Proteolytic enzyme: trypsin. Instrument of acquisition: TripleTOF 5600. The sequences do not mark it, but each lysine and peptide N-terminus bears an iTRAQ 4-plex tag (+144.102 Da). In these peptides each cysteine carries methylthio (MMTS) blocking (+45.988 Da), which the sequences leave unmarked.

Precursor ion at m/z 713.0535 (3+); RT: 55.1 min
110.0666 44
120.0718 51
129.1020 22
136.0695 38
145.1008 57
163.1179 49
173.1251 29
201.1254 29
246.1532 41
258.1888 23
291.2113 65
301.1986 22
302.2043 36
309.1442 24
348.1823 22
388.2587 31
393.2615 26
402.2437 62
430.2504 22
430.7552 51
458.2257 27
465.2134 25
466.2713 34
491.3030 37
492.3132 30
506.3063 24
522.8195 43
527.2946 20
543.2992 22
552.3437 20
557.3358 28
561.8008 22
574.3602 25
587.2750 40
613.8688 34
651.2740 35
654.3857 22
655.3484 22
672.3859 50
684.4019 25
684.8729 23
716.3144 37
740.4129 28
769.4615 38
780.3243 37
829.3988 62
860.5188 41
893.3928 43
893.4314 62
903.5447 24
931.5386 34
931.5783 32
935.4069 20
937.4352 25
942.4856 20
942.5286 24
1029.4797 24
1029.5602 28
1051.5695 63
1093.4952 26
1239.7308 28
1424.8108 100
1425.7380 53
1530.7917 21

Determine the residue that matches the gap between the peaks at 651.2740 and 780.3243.
The gap comes to 129.0503. The residue that fits is glutamate (E), residue mass 129.0426.

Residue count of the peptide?
Its length is 17 residues.

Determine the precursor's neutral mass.
Taking the proton mass 1.00728 off the m/z and then multiplying by 3 gives 2136.139 Da.

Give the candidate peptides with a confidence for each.
KGESLGALSLLEEM(ox)EAR
Assignment confidence: 0.99

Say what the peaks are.
246.1532 y2, 402.2437 b5^2, 430.7552 b6^2, 466.2713 b7^2, 522.8195 b8^2, 557.3358 b9-H2O^2, 587.2750 y5-CH4SO, 613.8688 b10-H2O^2, 651.2740 y5, 672.3859 b4-H2O, 716.3144 y6-CH4SO, 780.3243 y6, 829.3988 y7-CH4SO, 860.5188 b6, 893.3928 y7, 903.5447 a7, 931.5386 b7, 942.4856 y8-CH4SO, 1093.4952 y9

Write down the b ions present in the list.
b5, b6, b7 and b8.

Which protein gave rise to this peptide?
Pentatricopeptide repeat-containing protein At2g17670 (At2g17670, Q84J71), residues 348 to 364; number of other genes with the same peptide: 3.

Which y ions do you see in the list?
y2, y5, y6, y7 and y9.

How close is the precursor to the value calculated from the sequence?
The calculated m/z equals 713.0519; accordingly, the error equals +2.2 ppm.